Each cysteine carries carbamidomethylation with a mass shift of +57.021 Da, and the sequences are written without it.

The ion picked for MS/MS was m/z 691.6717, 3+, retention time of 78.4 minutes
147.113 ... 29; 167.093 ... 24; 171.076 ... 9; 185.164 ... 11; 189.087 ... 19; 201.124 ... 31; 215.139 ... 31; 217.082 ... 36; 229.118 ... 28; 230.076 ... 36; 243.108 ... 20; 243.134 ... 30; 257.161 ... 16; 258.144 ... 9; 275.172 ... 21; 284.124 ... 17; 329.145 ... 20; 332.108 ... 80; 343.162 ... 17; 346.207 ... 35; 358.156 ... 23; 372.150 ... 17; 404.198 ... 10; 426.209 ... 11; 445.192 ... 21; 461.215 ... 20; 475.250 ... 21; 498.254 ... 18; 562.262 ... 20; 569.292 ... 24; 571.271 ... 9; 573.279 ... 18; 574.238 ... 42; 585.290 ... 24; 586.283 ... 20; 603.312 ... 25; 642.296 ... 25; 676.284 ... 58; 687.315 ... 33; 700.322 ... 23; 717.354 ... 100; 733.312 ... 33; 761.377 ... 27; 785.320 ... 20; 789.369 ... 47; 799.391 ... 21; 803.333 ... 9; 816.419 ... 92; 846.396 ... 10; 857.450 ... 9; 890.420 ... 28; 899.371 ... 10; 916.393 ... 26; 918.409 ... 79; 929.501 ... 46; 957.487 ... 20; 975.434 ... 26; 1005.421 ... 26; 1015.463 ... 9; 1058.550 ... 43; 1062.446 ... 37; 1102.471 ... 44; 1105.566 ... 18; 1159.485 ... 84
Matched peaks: y1 at 147.113, y2 at 275.172, y3 at 346.207, y4 at 475.250, y5 at 603.312, y6 at 717.354, y7 at 816.419, y8 at 929.501, y9 at 1058.550, b2 at 217.082, b3 at 332.108, b4 at 445.192, b5 at 574.238, b6 at 687.315, b8 at 916.393, b9 at 1015.463, y2-H2O at 257.161, y2-NH3 at 258.144, y5-H2O at 585.290, y5-NH3 at 586.283, y6-NH3 at 700.322, y7-NH3 at 799.391, b8-NH3 at 899.371, a2 at 189.087, internal DL-CO at 201.124, internal LE-CO at 215.139, internal DL at 229.118, internal DN at 230.076, internal NQ at 243.108, internal LE at 243.134, internal DNV at 329.145, internal LDN at 343.162, internal NQE at 372.150
Suggested sequence: TDDLELDNVEIVNQEAQK, confident
Elemental formula: C86H141N23O36; Theoretical neutral mass: 2071.9910 Da; Share of listed intensity explained: 56%; Protein match: LPP20 lipofamily protein (AA977_06410, A0A1A9HDV2); Position in protein: 93-110; Taxon: Helicobacter pylori; Observed mass: 2071.993 Da

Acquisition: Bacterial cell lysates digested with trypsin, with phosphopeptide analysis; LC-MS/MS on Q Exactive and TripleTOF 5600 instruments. Conditions of this sample: organism: Helicobacter pylori. The sample was digested using trypsin.